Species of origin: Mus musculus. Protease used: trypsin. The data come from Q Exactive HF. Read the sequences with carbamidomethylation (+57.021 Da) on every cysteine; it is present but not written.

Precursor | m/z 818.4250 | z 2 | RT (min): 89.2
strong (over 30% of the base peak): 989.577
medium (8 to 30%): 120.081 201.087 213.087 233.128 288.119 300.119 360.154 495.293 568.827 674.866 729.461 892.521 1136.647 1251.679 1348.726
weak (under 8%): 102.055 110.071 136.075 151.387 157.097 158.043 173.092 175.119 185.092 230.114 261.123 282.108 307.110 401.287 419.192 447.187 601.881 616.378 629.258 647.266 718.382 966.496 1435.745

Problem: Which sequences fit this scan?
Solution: AESPDFPYLNTLLR
Match probability: 0.99

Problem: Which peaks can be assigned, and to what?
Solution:
102.055 imm(E)
120.081 imm(F)
136.075 imm(Y)
157.097 SP-CO internal
173.092 a2+
175.119 y1+
185.092 SP internal
201.087 b2+
213.087 PD internal
233.128 PY-CO internal
261.123 PY internal
282.108 SPD-H2O internal
288.119 b3+
300.119 SPD internal
360.154 PDF internal
401.287 y3+
447.187 SPDF internal
495.293 y8++
568.827 y9++
616.378 y5+
629.258 b6-H2O+
647.266 b6+
674.866 y11++
718.382 y12++
729.461 y6+
892.521 y7+
989.577 y8+
1136.647 y9+
1251.679 y10+
1348.726 y11+
1435.745 y12+

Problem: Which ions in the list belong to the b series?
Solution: b2, b3 and b6.